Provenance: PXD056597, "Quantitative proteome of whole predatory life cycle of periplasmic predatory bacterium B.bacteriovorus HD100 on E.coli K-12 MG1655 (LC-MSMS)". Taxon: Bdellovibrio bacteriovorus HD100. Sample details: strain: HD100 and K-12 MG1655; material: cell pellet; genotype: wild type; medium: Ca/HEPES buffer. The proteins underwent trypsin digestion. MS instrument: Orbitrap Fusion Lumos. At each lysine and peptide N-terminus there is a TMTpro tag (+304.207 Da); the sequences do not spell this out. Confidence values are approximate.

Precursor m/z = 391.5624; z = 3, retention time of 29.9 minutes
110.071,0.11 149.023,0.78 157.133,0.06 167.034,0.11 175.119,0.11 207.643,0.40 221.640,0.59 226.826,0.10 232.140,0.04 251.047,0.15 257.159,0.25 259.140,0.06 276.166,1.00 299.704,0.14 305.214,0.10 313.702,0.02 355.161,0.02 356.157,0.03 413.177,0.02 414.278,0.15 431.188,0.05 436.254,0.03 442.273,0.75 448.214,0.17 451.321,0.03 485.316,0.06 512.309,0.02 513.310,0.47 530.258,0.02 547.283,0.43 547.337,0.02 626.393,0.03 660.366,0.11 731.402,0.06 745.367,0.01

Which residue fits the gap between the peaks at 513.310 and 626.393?
The spacing of 113.083 matches leucine or isoleucine (L/I), whose residue mass is 113.084.

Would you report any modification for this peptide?
No, none.

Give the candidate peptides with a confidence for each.
HAIVGDTR - very strong

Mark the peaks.
175.119 (y1) | 276.166 (y2) | 448.214 (y4) | 547.283 (y5) | 660.366 (y6) | 731.402 (y7) | 442.273 (b1) | 221.640 (b1 2+) | 513.310 (b2) | 257.159 (b2 2+) | 626.393 (b3) | 313.702 (b3 2+) | 259.140 (y2-NH3) | 431.188 (y4-NH3) | 530.258 (y5-NH3) | 414.278 (a1) | 485.316 (a2) | 110.071 (immonium H) | 305.214 (tag ion)

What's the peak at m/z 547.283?
You are looking at y5 at m/z 547.283, which corresponds to the last 5 residues (VGDTR), charge 1+.

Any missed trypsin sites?
No.